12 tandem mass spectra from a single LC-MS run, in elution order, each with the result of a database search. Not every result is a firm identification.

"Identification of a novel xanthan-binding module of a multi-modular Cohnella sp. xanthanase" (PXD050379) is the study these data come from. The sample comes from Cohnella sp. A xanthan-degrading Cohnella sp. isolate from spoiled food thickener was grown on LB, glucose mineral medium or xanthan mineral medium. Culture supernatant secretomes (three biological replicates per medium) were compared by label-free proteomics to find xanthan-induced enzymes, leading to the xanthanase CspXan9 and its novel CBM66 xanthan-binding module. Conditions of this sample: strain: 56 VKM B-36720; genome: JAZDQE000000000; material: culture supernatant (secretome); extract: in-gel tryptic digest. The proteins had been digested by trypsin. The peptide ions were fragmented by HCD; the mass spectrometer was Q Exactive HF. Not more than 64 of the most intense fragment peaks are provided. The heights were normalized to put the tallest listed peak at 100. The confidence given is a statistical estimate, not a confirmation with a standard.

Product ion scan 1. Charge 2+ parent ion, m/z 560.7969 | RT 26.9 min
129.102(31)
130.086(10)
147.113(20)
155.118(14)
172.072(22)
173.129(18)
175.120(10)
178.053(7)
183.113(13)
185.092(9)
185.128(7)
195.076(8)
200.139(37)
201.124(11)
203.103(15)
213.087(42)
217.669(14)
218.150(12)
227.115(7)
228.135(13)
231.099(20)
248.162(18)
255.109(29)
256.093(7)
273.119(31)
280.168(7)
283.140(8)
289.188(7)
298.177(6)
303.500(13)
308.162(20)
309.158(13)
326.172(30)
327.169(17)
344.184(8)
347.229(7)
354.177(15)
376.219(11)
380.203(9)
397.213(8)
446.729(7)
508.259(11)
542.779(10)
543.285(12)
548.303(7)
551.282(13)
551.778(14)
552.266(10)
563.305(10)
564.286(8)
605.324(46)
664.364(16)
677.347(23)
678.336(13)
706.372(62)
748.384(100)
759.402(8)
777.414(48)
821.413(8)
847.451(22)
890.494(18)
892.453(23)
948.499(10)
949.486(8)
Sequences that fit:
- ETIATGTASAAK, 99%
Calculated mass: 1119.5772 Da | Precursor error: +1.9 ppm | Bond coverage: 9 of 11 | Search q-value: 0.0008 | Neutral mass: 1119.579 Da
Annotation:
129.10	y1-H2O
130.09	y1-NH3
147.11	y1
200.14	y2-H2O
201.12	y2-NH3
203.10	a2
213.09	b2-H2O
218.15	y2
231.10	b2
289.19	y3
326.17	b3-H2O
344.18	b3
376.22	y4
380.20	y9-H2O^2
397.21	b4-H2O
548.30	y6
605.32	y7
706.37	y8
759.40	y9-H2O
777.41	y9
890.49	y10

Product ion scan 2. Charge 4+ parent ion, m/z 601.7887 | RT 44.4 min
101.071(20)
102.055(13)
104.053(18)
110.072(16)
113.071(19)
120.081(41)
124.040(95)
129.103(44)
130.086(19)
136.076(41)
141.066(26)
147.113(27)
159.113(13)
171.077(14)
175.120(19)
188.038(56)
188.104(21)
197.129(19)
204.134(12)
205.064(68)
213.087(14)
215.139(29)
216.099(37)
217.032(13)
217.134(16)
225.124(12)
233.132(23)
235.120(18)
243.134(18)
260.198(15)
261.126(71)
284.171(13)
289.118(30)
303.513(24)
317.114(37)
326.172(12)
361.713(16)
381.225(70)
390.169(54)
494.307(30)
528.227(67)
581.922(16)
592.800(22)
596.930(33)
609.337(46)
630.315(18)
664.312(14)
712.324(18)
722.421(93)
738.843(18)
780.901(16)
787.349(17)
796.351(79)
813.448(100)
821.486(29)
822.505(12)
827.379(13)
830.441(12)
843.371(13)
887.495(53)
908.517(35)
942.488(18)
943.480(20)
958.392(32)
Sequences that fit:
- GM[+15.9949]MTTIHSYTNDQSVLDLPHK, 90%
Calculated mass: 2403.1199 Da | Precursor error: +2.4 ppm | Bond coverage: 9 of 20 | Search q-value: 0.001 | Neutral mass: 2403.126 Da
Annotation:
101.07	imm. Q
104.05	imm. M
110.07	imm. H
129.10	y1-H2O
130.09	y1-NH3
136.08	imm. Y
141.07	b2-CH4SO
147.11	y1
205.06	b2
284.17	y2
303.51	y8^3
326.17	int. DLP
361.71	y6^2
381.23	y3
494.31	y4
609.34	y5
722.42	y6
821.49	y7
908.52	y8

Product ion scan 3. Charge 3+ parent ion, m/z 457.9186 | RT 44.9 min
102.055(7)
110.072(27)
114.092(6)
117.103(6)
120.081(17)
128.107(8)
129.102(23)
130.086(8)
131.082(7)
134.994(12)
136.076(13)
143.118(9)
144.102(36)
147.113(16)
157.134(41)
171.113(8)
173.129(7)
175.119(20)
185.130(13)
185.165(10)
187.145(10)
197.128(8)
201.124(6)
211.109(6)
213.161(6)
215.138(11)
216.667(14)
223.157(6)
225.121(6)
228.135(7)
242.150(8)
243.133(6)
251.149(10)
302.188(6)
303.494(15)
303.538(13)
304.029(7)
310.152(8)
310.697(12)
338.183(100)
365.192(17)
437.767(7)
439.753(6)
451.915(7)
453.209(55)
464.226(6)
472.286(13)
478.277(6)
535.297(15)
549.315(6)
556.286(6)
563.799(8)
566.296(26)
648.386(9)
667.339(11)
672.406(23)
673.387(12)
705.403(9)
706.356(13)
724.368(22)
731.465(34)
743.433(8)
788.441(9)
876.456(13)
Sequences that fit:
- VQHLGLGTLDYR, 99%
Calculated mass: 1370.7306 Da | Precursor error: +2.4 ppm | Bond coverage: 10 of 11 | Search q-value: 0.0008 | Neutral mass: 1370.734 Da
Annotation:
110.07	imm. H
136.08	imm. Y
143.12	int. LG-CO
171.11	int. LG
175.12	y1
187.15	int. TL-CO
197.13	int. TL-H2O
211.11	b2-NH3
215.14	int. TL
223.16	int. HL-CO
228.14	b2
251.15	int. HL
338.18	y2
365.19	b3
451.92	parent-H2O^3
453.21	y3
478.28	b4
535.30	b5
563.80	y10-H2O^2
566.30	y4
648.39	b6
667.34	y5
705.40	b7
706.36	y6-H2O
724.37	y6
788.44	b8-H2O
876.46	y8-H2O

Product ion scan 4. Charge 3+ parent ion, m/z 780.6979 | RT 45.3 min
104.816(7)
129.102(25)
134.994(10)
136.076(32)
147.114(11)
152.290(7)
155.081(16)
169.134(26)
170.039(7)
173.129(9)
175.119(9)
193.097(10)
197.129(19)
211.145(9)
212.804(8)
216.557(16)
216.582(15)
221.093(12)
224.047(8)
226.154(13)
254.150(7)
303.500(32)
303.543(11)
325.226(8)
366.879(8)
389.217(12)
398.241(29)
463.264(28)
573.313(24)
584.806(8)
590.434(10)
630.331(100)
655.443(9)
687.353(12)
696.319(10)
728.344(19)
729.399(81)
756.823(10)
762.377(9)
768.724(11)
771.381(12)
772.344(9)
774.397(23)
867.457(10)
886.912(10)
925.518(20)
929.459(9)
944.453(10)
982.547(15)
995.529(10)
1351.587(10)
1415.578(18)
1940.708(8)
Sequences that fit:
- GYGVM[+15.9949]NHAFDSYGPVVGGQVGGR, 90%
Calculated mass: 2339.0753 Da | Precursor error: -1.5 ppm | Bond coverage: 8 of 22 | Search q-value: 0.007 | Neutral mass: 2339.072 Da
Annotation:
136.08	imm. Y
155.08	int. GP
169.13	int. PV-CO
175.12	y1
193.10	a2
197.13	int. PV
221.09	b2
254.15	int. GPV
463.26	y10^2
573.31	y6
630.33	y7
729.40	y8
756.82	b14^2
774.40	y16-H2O^2
925.52	y10
982.55	y11
1415.58	b13

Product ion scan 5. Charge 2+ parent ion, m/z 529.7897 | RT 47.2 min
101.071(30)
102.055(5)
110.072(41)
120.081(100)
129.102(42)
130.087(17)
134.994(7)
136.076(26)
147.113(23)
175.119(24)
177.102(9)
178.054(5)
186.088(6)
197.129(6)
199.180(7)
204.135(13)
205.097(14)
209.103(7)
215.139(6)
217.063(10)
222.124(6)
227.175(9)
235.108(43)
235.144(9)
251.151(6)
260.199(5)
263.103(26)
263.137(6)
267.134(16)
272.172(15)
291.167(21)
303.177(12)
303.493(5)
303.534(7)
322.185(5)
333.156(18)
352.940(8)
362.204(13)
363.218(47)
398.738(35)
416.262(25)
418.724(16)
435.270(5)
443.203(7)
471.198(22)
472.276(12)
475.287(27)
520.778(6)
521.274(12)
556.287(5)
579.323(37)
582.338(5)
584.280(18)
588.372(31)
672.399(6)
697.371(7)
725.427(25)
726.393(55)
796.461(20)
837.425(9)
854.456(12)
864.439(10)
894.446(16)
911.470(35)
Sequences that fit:
- DFAHILSAGK, 90%
Calculated mass: 1057.5556 Da | Precursor error: +8.7 ppm | Bond coverage: 8 of 9 | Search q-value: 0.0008 | Neutral mass: 1057.565 Da
Annotation:
110.07	imm. H
120.08	imm. F
129.10	y1-H2O
130.09	y1-NH3
147.11	y1
199.18	int. IL-CO
204.14	y2
209.10	int. AH
227.18	int. IL
235.11	a2
251.15	int. HI
263.10	b2
322.19	int. AHI
362.20	y4
363.22	y7^2
398.74	y8^2
435.27	int. AHIL
443.20	a4
471.20	b4
472.28	y9^2
475.29	y5
520.78	parent-H2O^2
521.27	parent-NH3^2
556.29	a5
584.28	b5
588.37	y6
697.37	b6
725.43	y7
796.46	y8
837.43	b8-H2O
894.45	b9-H2O

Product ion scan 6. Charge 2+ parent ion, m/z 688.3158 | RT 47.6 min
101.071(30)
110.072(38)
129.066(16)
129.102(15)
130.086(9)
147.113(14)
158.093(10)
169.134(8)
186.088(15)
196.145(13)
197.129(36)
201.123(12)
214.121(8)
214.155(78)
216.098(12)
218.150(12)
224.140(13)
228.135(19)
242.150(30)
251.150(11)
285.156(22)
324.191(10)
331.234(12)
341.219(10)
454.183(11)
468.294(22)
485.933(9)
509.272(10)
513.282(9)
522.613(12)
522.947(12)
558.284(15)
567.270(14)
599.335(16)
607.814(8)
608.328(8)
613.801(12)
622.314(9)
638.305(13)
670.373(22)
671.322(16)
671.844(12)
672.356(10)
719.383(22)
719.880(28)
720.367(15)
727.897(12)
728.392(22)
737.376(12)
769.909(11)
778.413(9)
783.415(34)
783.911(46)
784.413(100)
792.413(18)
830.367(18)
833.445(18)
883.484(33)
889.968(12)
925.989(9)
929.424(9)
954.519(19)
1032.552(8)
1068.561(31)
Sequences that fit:
- LDSMVDVDYYR, 60%
Neutral mass: 1374.617 Da
Annotation:
158.09	y1-NH3
201.12	a2
830.37	y6
929.42	y7

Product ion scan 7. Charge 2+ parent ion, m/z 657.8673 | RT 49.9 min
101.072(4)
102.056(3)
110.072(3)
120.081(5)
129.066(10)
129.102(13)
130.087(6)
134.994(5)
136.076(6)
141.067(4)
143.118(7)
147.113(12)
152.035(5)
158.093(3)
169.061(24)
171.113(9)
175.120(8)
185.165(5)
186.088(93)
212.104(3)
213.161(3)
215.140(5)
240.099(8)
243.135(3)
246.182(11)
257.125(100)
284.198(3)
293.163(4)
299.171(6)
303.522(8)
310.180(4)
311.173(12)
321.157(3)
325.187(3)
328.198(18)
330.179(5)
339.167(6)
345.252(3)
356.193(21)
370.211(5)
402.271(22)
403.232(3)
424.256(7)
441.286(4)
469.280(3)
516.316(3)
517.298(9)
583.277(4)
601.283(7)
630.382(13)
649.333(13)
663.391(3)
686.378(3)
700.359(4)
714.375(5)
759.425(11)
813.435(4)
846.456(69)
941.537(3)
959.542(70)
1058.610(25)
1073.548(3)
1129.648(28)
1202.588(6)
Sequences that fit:
- GQAVISEIDGVVK, 99%
Calculated mass: 1313.7191 Da | Precursor error: +0.7 ppm | Bond coverage: 11 of 12 | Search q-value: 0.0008 | Neutral mass: 1313.720 Da
Annotation:
101.07	imm. Q
102.06	imm. E
129.10	y1-H2O
130.09	y1-NH3
143.12	int. AV-CO
147.11	y1
158.09	a2
169.06	b2-NH3
171.11	int. AV
185.17	int. VI-CO
186.09	b2
213.16	int. VI
215.14	int. EI-CO
240.10	b3-NH3
243.14	int. EI
246.18	y2
257.13	b3
284.20	int. AVI
299.17	int. QAV
328.20	a4
339.17	b4-NH3
345.25	y3
356.19	b4
402.27	y4
441.29	a5
469.28	b5
517.30	y5
630.38	y6
759.43	y7
846.46	y8
941.54	y9-H2O
959.54	y9
1058.61	y10
1129.65	y11

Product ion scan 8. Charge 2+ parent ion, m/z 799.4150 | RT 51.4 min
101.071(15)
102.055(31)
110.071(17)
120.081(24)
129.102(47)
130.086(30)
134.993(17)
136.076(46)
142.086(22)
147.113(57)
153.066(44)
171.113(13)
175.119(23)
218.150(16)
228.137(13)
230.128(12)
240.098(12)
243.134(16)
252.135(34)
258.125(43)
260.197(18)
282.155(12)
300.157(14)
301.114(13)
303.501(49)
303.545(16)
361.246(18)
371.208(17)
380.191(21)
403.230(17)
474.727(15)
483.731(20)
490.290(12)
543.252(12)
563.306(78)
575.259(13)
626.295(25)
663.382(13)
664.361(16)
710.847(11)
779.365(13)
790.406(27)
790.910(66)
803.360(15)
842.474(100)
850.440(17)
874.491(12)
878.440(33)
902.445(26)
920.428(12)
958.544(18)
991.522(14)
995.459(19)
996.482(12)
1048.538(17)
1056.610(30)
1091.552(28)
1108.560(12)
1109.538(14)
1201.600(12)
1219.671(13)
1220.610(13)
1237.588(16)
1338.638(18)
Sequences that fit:
- RDINEYFGLETLK, 90%
Calculated mass: 1596.8148 Da | Precursor error: +0.4 ppm | Bond coverage: 5 of 12 | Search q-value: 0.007 | Neutral mass: 1596.815 Da
Annotation:
102.06	imm. E
120.08	imm. F
129.10	y1-H2O
130.09	y1-NH3
136.08	imm. Y
147.11	y1
260.20	y2
300.16	int. GLE
361.25	y3
490.29	y4
790.41	parent-H2O^2
790.91	parent-NH3^2
920.43	b7-H2O
995.46	b8
1237.59	b10
1338.64	b11

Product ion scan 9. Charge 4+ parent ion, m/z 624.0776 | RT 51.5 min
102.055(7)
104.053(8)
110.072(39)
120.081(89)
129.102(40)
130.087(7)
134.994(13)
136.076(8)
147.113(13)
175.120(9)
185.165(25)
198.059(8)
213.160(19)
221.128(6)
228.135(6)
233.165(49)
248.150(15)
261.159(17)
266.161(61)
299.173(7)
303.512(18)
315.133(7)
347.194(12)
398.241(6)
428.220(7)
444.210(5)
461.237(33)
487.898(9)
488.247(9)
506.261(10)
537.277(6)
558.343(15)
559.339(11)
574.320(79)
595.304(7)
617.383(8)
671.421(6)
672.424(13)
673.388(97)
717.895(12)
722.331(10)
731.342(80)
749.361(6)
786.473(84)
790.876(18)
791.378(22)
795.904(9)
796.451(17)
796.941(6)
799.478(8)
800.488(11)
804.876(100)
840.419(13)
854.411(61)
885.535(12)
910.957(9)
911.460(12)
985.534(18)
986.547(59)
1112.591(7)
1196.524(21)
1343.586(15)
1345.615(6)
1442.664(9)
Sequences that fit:
- HKPEFTPHVDTGDFVIVINAEK, 90%
Calculated mass: 2492.2700 Da | Precursor error: +4.5 ppm | Bond coverage: 10 of 21 | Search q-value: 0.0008 | Neutral mass: 2492.281 Da
Annotation:
102.06	imm. E
110.07	imm. H
120.08	imm. F
129.10	y1-H2O
130.09	y1-NH3
147.11	y1
185.17	int. VI-CO
213.16	int. VI
228.14	int. IN
248.15	b2-H2O
266.16	b2
299.17	int. INA
315.13	int. NAE
347.19	y3
398.24	int. VINA
444.21	y4-NH3
461.24	y4
487.90	b13^3
537.28	b9^2
574.32	y5
673.39	y6
722.33	b13-H2O^2
731.34	b13^2
786.47	y7
804.88	b14^2
854.41	b15^2
885.54	y8
910.96	b16^2
911.46	b16^2 iso1

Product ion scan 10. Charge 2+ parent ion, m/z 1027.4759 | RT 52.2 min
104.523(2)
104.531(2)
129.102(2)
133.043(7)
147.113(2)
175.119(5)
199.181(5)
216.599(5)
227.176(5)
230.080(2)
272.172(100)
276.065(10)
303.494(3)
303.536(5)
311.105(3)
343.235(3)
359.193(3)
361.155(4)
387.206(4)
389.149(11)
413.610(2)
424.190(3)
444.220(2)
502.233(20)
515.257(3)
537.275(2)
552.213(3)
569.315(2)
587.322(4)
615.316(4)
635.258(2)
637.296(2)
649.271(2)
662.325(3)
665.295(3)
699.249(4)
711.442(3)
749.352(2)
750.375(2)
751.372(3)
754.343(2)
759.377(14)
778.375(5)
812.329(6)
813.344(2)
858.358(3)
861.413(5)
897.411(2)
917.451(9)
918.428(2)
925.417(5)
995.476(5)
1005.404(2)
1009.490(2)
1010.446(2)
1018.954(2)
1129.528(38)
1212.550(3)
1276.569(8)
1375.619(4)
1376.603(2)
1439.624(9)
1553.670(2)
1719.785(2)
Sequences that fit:
- LIC[+57.0215]DIYM[+15.9949]PDGTPFAGDPR, 99%
Calculated mass: 2052.9285 Da | Precursor error: +4.3 ppm | Bond coverage: 13 of 17 | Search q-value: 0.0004 | Neutral mass: 2052.937 Da
Annotation:
133.04	imm. C(cam)
175.12	y1
199.18	a2
227.18	b2
272.17	y2
276.07	int. C[+57.0215]D
311.11	int. YM[+15.9949]
387.21	b3
389.15	int. IC[+57.0215]D
424.19	int. IYM[+15.9949]
444.22	y4
502.23	b4
515.26	y5
552.21	int. C[+57.0215]DIY
587.32	a5
615.32	b5
662.33	y6
759.38	y7
778.38	b6
861.41	b7-CH4SO
917.45	y9
925.42	b7
995.48	parent-CH4SO^2
1018.95	parent-NH3^2
1129.53	y11
1276.57	y12
1375.62	y13-CH4SO
1439.62	y13

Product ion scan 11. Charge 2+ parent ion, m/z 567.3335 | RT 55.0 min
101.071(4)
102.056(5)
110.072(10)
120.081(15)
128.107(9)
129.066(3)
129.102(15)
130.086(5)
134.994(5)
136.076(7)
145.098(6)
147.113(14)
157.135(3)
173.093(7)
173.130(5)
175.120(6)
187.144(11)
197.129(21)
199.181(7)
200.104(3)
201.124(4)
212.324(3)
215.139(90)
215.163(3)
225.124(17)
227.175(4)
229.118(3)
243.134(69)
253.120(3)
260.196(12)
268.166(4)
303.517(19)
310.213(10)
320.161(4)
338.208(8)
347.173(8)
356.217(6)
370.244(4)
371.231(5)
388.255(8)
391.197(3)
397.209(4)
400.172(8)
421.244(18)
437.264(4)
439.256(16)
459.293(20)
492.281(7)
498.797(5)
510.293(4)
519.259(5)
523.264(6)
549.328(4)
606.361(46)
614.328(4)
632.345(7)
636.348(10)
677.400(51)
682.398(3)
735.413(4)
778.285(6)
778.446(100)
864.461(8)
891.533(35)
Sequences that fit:
- ELITAFAQLK, 99%
Calculated mass: 1132.6492 Da | Precursor error: +2.9 ppm | Bond coverage: 8 of 9 | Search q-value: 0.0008 | Neutral mass: 1132.652 Da
Annotation:
101.07	imm. Q
102.06	a1
120.08	imm. F
129.10	y1-H2O
130.09	y1-NH3
145.10	int. TA-CO
147.11	y1
173.09	int. TA
199.18	int. LI-CO
200.10	int. AQ
215.14	a2
225.12	b2-H2O
227.18	int. LI
243.13	b2
260.20	y2
320.16	int. TAF
338.21	b3-H2O
347.17	int. FAQ
356.22	b3
370.24	y3-H2O
371.23	y3-NH3
388.26	y3
391.20	int. TAFA
437.26	y8-H2O^2
439.26	b4-H2O
459.29	y4
510.29	b5-H2O
606.36	y5
677.40	y6
778.45	y7
891.53	y8

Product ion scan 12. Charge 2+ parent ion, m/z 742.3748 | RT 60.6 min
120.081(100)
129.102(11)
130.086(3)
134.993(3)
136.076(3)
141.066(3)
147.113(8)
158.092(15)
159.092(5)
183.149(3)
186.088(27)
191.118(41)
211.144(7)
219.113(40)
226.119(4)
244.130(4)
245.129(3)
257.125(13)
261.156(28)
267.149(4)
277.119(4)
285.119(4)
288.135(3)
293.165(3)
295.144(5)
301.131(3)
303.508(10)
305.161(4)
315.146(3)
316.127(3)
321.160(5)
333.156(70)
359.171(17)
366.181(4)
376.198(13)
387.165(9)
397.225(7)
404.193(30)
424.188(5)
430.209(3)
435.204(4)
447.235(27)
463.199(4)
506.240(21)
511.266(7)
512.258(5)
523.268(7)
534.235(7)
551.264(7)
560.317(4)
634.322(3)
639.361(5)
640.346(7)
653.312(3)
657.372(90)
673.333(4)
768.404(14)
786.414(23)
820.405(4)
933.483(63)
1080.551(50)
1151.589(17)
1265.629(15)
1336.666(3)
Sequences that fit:
- FANAFFEPLWNK, 99%
Calculated mass: 1482.7296 Da | Precursor error: +3.7 ppm | Bond coverage: 11 of 11 | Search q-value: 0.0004 | Neutral mass: 1482.735 Da
Annotation:
120.08	imm. F
129.10	y1-H2O
130.09	y1-NH3
147.11	y1
158.09	int. AN-CO
159.09	imm. W
183.15	int. PL-CO
186.09	int. AN
191.12	a2
211.14	int. PL
219.11	b2
244.13	y2-NH3
257.13	int. ANA
261.16	y2
267.15	int. FF-CO
277.12	int. FE
295.14	int. FF
301.13	int. WN
305.16	a3
315.15	b3-H2O
316.13	b3-NH3
333.16	b3
366.18	int. AFF
376.20	a4
387.17	b4-NH3
397.23	int. PLW
404.19	b4
424.19	int. FFE
430.21	y3-NH3
447.24	y3
511.27	int. PLWN
523.27	a5
534.24	b5-NH3
551.26	b5
560.32	y4
640.35	y5-NH3
657.37	y5
768.40	y6-H2O
786.41	y6
933.48	y7
1080.55	y8
1151.59	y9
1265.63	y10
1336.67	y11